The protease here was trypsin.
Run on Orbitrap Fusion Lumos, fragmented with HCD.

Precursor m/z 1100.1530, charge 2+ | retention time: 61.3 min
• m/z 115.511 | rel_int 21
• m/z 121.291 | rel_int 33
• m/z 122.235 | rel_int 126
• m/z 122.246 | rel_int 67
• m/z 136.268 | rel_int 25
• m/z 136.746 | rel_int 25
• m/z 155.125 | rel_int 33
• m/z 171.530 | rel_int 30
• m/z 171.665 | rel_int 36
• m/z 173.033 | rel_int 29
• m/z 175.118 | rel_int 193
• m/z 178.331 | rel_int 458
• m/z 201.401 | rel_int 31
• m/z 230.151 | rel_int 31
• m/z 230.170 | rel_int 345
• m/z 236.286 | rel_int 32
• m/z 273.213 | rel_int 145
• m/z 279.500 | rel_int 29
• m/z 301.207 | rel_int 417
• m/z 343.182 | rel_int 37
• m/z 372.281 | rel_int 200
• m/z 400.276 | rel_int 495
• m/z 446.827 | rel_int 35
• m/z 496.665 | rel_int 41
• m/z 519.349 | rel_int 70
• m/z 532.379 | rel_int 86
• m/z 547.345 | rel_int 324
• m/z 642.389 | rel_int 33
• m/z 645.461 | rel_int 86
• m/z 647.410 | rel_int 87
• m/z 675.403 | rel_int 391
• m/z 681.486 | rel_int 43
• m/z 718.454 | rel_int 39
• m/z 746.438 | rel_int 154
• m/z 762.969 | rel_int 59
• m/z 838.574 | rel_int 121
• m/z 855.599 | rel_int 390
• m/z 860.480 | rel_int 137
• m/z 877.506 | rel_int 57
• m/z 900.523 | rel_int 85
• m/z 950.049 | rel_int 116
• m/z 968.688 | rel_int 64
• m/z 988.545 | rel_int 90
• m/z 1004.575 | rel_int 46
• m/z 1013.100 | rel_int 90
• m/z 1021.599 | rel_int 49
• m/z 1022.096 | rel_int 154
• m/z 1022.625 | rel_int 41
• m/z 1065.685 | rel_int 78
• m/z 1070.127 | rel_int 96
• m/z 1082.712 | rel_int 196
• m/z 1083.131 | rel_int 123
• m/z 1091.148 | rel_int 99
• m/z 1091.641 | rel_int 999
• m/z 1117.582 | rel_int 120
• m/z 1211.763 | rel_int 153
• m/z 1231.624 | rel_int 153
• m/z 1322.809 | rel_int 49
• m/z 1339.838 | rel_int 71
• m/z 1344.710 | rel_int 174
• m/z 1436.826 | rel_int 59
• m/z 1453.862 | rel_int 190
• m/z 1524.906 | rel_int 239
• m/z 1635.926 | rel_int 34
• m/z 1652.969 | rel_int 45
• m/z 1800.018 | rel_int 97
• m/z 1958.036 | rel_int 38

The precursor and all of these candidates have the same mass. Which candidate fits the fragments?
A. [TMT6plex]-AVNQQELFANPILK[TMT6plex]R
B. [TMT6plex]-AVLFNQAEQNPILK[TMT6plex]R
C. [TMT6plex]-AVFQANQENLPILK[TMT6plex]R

Answer: C
b and y ions matched: 12 for A, 11 for B and 26 for C.

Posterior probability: 0.99
Peak annotations: y1 (175.118); y2 (532.379); y3 (645.461); y5 (855.599); y6 (968.688); y7 (1082.712); y8 (1211.763); y9 (1339.838); y10 (1453.862); y11 (1524.906); y11^2 (762.969); y12 (1652.969); y13 (1800.018); y13^2 (900.523); y14^2 (950.049); b1 (301.207); b2 (400.276); b3 (547.345); b4 (675.403); b5 (746.438); b6 (860.480); b7 (988.545); b8 (1117.582); b9 (1231.624); b10 (1344.710); b14^2 (1013.100); y5-17 (838.574); y7-17 (1065.685); y9-17 (1322.809); y10-17 (1436.826); y12-17 (1635.926); b14-17^2 (1004.575); a1 (273.213); a2 (372.281); a3 (519.349); a4 (647.410); prec-18^2 (1091.148); prec-17^2 (1091.641); int. PILK[TMT6plex] (681.486); intact tag (230.170)